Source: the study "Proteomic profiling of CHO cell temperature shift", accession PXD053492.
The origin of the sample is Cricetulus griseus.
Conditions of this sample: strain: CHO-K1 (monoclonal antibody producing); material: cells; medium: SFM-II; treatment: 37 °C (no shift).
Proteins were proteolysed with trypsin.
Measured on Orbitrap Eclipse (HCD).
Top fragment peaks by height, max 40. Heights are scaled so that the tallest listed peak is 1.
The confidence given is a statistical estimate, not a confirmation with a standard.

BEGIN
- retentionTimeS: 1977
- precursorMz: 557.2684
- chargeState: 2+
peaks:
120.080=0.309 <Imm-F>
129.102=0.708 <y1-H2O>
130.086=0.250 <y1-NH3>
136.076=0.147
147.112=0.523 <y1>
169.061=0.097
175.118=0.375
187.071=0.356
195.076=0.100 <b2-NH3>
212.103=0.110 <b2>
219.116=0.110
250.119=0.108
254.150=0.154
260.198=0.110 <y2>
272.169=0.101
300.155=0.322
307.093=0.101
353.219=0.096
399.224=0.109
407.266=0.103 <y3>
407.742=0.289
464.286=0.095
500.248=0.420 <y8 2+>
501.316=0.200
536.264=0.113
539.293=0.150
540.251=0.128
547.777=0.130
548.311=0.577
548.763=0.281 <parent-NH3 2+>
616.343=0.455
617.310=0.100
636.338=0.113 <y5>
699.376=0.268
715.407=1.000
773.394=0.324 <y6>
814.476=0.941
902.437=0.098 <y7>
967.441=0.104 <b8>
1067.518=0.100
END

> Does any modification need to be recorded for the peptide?
Modifications to report: none.

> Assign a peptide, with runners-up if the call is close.
NPEHNDFLK
Probability correct: 0.99

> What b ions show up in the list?
b2 and b8.

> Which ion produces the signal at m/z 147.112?
The ion at m/z 147.112 is y1, corresponding to the last residue (K), charge 1+.

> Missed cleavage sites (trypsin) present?
No, none.